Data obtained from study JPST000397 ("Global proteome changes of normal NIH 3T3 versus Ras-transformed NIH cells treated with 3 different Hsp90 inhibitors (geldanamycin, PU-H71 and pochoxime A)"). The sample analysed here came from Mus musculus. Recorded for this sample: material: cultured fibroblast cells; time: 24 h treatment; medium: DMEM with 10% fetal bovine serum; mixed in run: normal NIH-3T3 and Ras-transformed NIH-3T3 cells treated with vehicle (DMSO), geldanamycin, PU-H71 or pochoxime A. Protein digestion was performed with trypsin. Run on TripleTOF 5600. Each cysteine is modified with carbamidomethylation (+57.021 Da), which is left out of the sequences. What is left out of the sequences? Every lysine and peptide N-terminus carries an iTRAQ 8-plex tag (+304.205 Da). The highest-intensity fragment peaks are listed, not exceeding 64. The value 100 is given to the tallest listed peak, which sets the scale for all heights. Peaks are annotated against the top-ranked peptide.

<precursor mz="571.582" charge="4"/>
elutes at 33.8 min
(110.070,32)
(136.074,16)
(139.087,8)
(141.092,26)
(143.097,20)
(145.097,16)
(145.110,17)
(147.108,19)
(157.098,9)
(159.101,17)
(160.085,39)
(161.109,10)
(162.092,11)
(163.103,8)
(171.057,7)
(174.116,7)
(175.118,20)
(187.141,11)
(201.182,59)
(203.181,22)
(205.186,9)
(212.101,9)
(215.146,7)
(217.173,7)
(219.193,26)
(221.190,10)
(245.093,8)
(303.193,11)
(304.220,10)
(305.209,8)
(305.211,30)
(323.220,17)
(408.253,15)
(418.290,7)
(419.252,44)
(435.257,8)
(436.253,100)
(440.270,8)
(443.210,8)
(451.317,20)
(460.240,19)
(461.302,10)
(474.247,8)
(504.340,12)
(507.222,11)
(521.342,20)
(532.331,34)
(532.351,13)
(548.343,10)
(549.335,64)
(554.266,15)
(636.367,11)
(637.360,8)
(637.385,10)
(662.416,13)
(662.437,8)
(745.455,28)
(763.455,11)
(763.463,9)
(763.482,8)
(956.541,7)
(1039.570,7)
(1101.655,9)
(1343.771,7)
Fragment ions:
175.118,y1
305.211,tag ion
408.253,a1
436.253,b1
474.247,y4
521.342,a2
549.335,b2
554.266,y5-NH3
662.416,b3
745.455,b4-H2O
763.463,b4
1343.771,y10-CH4SO
Sequence: MLITIM(ox)GTVKPNANR
Reliability: 90%
Modified residues: oxidation on M6
Molecular formula: C85[13C]14H175N27[15N]2O27S2
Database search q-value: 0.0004
Observed mass: 2282.299 Da
Residues whose order the peaks leave open: I5-P11, N12-N14